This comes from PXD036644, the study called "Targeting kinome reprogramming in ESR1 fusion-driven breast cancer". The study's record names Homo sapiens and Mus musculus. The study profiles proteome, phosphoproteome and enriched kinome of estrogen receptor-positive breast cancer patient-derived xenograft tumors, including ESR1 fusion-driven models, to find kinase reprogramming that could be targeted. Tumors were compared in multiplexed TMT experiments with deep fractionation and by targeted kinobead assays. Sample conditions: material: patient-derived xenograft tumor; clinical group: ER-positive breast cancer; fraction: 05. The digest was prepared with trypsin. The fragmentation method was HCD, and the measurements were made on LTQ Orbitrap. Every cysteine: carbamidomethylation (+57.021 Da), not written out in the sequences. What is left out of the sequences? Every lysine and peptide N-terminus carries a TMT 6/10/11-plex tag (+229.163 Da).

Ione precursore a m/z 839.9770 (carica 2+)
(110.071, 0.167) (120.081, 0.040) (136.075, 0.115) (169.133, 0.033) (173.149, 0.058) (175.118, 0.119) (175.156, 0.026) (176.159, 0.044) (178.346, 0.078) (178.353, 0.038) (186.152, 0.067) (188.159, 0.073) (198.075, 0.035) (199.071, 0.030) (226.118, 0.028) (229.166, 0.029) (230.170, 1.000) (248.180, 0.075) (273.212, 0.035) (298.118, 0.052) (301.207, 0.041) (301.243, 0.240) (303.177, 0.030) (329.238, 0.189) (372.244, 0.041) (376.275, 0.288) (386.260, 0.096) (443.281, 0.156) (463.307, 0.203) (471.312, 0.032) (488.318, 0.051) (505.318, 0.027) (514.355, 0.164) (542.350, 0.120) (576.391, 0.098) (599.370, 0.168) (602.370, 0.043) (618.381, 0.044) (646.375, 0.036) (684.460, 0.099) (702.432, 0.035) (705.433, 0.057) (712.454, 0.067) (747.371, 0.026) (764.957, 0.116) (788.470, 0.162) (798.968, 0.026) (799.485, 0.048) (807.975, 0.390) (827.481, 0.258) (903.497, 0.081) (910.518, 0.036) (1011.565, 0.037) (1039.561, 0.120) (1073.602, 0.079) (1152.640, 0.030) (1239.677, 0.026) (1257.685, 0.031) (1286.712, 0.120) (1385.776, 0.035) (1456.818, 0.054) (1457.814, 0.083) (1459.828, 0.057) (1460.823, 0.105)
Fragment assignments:
* 376.28 = y1 +K
* 463.31 = y2 +S
* 576.39 = y3 +I
* 705.43 = y4 +E
* 329.24 = b1 +V
* 386.26 = b2 +G
* 443.28 = b3 +G
* 542.35 = b4 +V
* 599.37 = b5 +G
* 712.45 = b6 +I
* 827.48 = b7 +D
* 788.47 = y5-CH4SO
* 903.50 = y6-CH4SO
* 1073.60 = y8-CH4SO
* 1286.71 = y11-CH4SO
* 910.52 = b8-CH4SO
* 1039.56 = b9-CH4SO
* 1152.64 = b10-CH4SO
* 1239.68 = b11-CH4SO
* 301.24 = a1
* 514.36 = a4
* 684.46 = a6
* 799.49 = a7
* 807.98 = precursor-CH4SO++
* 230.17 = cleaved tag
Hits:
* VGGVGIDM(+15.99)EISK	99%
Monoisotopic mass: 1677.9377 Da; Precursor error: +1.0 ppm; From protein: Dihydrolipoyl dehydrogenase, mitochondrial (DLD, P09622); Organism: Homo sapiens; Measured neutral mass: 1677.939 Da; Order not shown by the fragments: none